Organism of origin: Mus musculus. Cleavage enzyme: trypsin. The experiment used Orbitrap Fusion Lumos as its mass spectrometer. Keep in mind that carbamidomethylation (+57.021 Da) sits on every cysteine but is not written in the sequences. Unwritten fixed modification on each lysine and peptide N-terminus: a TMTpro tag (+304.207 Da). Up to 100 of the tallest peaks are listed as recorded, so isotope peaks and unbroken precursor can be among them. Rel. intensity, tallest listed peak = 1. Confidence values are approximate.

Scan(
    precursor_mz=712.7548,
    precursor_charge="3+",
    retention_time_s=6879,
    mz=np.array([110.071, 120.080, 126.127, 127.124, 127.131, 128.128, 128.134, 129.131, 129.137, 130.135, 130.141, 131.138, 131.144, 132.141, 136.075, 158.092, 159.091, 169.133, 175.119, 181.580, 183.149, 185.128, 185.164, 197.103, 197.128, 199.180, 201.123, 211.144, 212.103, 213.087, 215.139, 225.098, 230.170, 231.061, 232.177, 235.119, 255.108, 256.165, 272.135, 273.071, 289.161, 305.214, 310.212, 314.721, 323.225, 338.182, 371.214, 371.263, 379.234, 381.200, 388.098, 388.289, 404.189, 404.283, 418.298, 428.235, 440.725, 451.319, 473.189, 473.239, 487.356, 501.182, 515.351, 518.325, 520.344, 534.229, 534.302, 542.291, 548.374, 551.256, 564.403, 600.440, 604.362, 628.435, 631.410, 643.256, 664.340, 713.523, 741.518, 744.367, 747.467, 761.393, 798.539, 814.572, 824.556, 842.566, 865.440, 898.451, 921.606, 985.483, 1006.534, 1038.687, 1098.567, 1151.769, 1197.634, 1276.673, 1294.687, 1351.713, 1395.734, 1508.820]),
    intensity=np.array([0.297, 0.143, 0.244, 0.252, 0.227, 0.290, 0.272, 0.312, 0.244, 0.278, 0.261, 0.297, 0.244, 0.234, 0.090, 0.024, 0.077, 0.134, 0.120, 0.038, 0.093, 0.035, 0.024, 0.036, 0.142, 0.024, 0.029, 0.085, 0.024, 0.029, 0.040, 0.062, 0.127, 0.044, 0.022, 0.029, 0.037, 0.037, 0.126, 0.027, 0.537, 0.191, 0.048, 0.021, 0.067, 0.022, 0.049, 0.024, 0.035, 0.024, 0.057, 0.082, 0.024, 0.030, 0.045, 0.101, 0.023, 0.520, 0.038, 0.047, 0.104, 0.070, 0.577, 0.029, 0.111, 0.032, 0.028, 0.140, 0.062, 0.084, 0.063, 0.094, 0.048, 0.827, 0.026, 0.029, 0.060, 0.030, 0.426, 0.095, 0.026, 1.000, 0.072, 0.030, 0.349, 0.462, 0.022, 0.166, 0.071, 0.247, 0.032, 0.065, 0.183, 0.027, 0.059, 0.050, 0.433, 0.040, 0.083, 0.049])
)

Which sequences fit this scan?
PLLLTPVLSHPIFDNR
P(correct): 99%

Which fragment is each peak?
ion	m/z
imm(H)	110.071
imm(F)	120.080
reporter ion	126.127
reporter ion	127.124
reporter ion	127.131
reporter ion	128.128
reporter ion	128.134
reporter ion	129.131
reporter ion	129.137
reporter ion	130.135
reporter ion	130.141
reporter ion	131.138
reporter ion	131.144
reporter ion	132.141
y1-17	158.092
internal-PV-28	169.133
y1	175.119
internal-PI-28	183.149
internal-SH-28	197.103
internal-PV	197.128
internal-LS	201.123
internal-PI	211.144
internal-LT	215.139
internal-SH	225.098
internal-HP	235.119
y2-17	272.135
y2	289.161
tag ion	305.214
internal-PVL	310.212
internal-LSH	338.182
y6(2+)	381.200
y3	404.189
y7-18(2+)	440.725
internal-PIFD	473.239
a2	487.356
b2	515.351
y4-17	534.229
internal-PVLSH	534.302
y4	551.256
a3	600.440
b3	628.435
y5	664.340
a4	713.523
b4	741.518
y6-17	744.367
y6	761.393
a5	814.572
b5-18	824.556
b5	842.566
y7	898.451
b6-18	921.606
y8	985.483
b7	1038.687
y9	1098.567
b8	1151.769
y10	1197.634
y11-18	1276.673
y11	1294.687
y12	1395.734
y13	1508.820

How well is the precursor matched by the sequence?
Computed m/z 712.7549, giving -0.1 ppm error.

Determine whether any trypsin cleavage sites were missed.
None present.